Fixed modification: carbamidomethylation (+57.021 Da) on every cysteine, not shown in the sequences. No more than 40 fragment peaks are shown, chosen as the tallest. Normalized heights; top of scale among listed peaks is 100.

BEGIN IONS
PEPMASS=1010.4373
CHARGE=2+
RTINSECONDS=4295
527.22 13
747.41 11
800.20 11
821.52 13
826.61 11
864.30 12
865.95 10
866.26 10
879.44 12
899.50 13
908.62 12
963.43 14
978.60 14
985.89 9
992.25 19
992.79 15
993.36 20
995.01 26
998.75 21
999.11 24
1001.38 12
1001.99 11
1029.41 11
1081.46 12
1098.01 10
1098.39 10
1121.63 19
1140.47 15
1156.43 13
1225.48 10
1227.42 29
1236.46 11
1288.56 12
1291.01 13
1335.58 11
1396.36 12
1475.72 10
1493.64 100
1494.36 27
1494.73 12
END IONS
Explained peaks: 864.30 = y7; 993.36 = y8; 1121.63 = y10; 1236.46 = y11; 1396.36 = y12; 1493.64 = y13; 747.41 = y13^2+; 527.22 = b5; 899.50 = b8; 1156.43 = b11; 1001.38 = parent-18^2+
Leading candidate: LDANLPCDGAECEVETAR
Certainty: 90%
Close rivals: -
Mods: only the fixed ones | Chemical formula: C80H130N24O33S2 | Theoretical neutral mass: 2018.8674 Da | Precursor mass error: -3.6 ppm | Cleavages seen: 6 of 17 | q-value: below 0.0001 | Source protein: Uncharacterized protein (AB1Y20_012422, A0AB34IIQ1) | Protein's organism: Prymnesium parvum | Precursor neutral mass: 2018.860 Da | Residues whose order the peaks leave open: L1-L5, G9-A10, C12-R18

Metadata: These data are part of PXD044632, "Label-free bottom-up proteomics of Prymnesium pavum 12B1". Sample source (organism): Prymnesium parvum. Recorded for this sample: strain: 12B1; material: lyophilized cell pellet; extract: tryptic peptides (urea/SDS lysate). Cleavage enzyme: trypsin. Mass spectrometer Orbitrap Fusion, fragmentation CID. Fragment m/z values are accurate only to about 0.5.